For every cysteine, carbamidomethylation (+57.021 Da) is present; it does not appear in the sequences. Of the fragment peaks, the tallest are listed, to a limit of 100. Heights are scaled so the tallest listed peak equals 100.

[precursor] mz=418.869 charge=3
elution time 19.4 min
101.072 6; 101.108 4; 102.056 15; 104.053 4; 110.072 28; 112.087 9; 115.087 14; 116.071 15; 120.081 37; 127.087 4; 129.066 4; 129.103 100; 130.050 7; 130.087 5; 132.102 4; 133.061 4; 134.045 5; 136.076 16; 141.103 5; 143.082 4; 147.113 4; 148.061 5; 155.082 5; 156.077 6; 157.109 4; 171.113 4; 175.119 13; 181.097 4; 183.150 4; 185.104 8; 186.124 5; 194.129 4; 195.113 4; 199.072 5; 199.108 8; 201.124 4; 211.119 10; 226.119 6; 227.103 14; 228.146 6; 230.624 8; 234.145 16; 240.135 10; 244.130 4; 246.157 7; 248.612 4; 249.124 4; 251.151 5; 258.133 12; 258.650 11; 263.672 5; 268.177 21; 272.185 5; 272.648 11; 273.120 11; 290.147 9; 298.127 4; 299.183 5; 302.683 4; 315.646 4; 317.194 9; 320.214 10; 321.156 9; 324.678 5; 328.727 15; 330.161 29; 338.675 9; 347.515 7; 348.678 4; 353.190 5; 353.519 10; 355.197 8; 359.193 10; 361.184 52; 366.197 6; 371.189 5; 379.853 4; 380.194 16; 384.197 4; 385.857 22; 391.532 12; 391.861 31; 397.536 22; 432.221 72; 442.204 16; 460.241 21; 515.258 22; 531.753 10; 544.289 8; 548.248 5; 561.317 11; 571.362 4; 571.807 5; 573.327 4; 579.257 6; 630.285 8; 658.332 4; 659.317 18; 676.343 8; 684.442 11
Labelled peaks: 432.22 -> y4, 361.18 -> y3, 120.08 -> imm F, 330.16 -> b5-NH3²⁺, 515.26 -> y5-CH4SO, 397.54 -> p-CH4SO³⁺, 268.18 -> b2-NH3, 659.32 -> b5-NH3, 102.06 -> imm E, 273.12 -> y2-NH3, 561.32 -> b4, 272.65 -> b4-NH3²⁺, 112.09 -> imm R-NH3, 338.68 -> b5²⁺, 290.15 -> y2, 676.34 -> b5, 544.29 -> b4-NH3, 630.29 -> y6-CH4SO, 579.26 -> y5, 299.18 -> internal AAR, 134.05 -> y1, 548.25 -> internal RFED, 658.33 -> b5-H2O, 181.10 -> y3²⁺, 104.05 -> imm M, 101.11 -> a1
Plausible peptides: {"KRFEDM[Oxidation]AARD": "99%"}
Monoisotopic mass: 1253.5823 Da
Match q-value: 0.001
Stretches of unproven order: K1-E4

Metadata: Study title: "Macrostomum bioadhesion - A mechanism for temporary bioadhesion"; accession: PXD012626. Source species: Macrostomum lignano. Recorded for this sample: strain: DV1; material: tail tissue; extract: deglycosylated. Digestion: Lys-N. Instrument: Q Exactive, HCD.